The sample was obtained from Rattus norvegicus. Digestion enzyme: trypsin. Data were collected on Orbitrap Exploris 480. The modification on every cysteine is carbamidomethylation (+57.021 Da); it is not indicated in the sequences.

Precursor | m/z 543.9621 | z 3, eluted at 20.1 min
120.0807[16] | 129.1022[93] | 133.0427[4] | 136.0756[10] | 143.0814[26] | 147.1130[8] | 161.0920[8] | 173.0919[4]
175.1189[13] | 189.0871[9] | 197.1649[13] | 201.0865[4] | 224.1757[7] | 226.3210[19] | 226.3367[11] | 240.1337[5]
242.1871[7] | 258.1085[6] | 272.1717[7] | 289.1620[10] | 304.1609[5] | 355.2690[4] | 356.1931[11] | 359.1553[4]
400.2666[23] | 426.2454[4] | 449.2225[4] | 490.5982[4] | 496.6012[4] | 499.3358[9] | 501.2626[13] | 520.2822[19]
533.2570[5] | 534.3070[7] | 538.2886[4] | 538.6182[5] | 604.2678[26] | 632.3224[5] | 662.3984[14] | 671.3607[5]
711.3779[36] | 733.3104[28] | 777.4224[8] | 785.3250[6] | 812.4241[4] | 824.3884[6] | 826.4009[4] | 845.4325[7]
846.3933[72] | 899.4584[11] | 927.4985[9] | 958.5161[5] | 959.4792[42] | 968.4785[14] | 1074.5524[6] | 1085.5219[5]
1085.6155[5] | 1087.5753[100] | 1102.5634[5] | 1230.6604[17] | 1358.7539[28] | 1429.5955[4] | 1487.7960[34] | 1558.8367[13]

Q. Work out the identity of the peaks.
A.
- 147.1130: y1 +K
- 400.2666: y3 +PR
- 499.3358: y4 +V
- 662.3984: y5 +Y
- 777.4224: y6 +D
- 1074.5524: y9 +PAE
- 1230.6604: y10 +R
- 1358.7539: y11 +K
- 1487.7960: y12 +E
- 496.6012: y12+++
- 1558.8367: y13 +A
- 520.2822: y13+++
- 143.0814: b2 +AA
- 968.4785: b9
- 129.1022: y1-H2O
- 671.3607: y11-NH3++
- 538.2886: precursor-NH3+++
- 136.0756: imm(Y)
- 538.6182: precursor-NH3+++ isotope

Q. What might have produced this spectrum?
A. AAEKRPAEDYVPRK
Match confidence: confident
Probable co-eluting peptide: KLLEGEENR, 2+, precursor 544.29. Ions: y1 175.1189, b2 242.1871, y2 289.1620, b3 355.2690, y5 604.2678, y6 733.3104, y7 846.3933, y8 959.4792